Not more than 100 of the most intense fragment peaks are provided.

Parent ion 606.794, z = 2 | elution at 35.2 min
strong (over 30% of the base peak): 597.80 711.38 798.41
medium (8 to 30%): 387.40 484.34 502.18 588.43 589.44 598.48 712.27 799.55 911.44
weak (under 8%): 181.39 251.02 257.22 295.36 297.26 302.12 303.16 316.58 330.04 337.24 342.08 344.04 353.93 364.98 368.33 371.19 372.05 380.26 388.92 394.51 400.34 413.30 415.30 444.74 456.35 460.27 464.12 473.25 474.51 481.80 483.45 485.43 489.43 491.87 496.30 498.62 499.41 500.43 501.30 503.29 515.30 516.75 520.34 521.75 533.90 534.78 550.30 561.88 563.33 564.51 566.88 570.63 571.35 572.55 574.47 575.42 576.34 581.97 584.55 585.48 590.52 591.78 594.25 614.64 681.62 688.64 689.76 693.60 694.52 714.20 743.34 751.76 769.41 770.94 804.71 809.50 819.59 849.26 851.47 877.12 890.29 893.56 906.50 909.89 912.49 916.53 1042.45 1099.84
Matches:
#1 LGMLSPDGTC(cam)R(+6) 0.99
Cleavages seen: 5 of 10
Source protein: Fatty acid synthase (Fasn, P19096)
Position in protein: 203-213
Order taken from the database: G2-M3, P6-D7, G8-R11
Peak assignments: 499.41 (y4) | 711.38 (y6) | 798.41 (y7) | 911.44 (y8) | 456.35 (y8^2) | 550.30 (y10^2) | 302.12 (b3) | 415.30 (b4) | 502.18 (b5) | 484.34 (b5-H2O) | 387.40 (a4) | 571.35 (a6) | 597.80 (prec-H2O^2) | 485.43 (b5-H2O isotope) | 500.43 (y4 isotope) | 503.29 (b5 isotope) | 712.27 (y6 isotope) | 799.55 (y7 isotope) | 912.49 (y8 isotope)

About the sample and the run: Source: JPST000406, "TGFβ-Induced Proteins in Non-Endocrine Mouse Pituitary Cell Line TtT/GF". Species sampled: Mus musculus. Conditions of this sample: strain: TtT/GF; material: cultured cells; silac mix: vehicle (light) and SB431542 TGFβ receptor I inhibitor (heavy); fraction: fraction 8. Proteolysis: trypsin. Acquired on LTQ Orbitrap. Fragment tolerance: 0.5 m/z.